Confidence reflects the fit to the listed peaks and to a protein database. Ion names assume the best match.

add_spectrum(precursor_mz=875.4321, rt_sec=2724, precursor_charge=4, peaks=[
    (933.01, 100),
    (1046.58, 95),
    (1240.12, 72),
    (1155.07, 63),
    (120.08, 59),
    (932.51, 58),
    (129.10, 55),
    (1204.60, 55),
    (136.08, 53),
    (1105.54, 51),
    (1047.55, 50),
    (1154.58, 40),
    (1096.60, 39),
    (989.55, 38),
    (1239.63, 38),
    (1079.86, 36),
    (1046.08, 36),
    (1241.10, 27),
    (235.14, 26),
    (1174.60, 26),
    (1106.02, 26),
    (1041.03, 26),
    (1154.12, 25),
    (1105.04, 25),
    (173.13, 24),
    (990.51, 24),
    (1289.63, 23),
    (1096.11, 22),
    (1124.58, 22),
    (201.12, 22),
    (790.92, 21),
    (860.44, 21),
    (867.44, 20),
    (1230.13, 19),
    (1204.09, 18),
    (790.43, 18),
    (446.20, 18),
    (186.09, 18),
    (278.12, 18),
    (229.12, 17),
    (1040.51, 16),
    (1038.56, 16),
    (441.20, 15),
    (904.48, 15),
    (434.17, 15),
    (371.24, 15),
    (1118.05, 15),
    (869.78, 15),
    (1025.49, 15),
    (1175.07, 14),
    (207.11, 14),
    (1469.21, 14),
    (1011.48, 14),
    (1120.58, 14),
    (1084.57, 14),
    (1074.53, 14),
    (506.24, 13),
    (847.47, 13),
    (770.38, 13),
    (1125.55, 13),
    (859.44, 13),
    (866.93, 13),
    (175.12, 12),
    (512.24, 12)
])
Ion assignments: 120.08 (imm. F), 175.12 (y1), 371.24 (y3), 446.20 (b5-H2O), 859.44 (parent-CH4SO++++), 1040.51 (y17++), 1074.53 (b11-H2O), 1105.04 (y18++), 1105.54 (y18++ iso1), 1154.58 (y19++), 1155.07 (y19++ iso1), 1204.09 (y20++), 1204.60 (b23++), 1239.63 (y21++), 1240.12 (y21++ iso1)
Potential peptides:
1. AGSFTVEETVAVVETAEGEKEIMM[+15.9949]MQKWPVR 35%
2. AGSFTVEETVAVVETAEGEKEIMMM[+15.9949]QKWPVR 30%
3. AGSFTVEETVAVVETAEGEKEIM[+15.9949]MMQKWPVR 20%
Too few site-determining ions to place the modification firmly.
From protein: A-type ATP synthase subunit A (atpA, Q6LYE7)
Neutral mass: 3497.699 Da

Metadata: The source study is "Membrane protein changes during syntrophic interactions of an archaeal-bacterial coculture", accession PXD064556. Species in the dataset: Nitratidesulfovibrio vulgaris str. Hildenborough and Methanococcus maripaludis S2. Protease for the digest: trypsin. Acquired on Orbitrap Exploris 480 with HCD.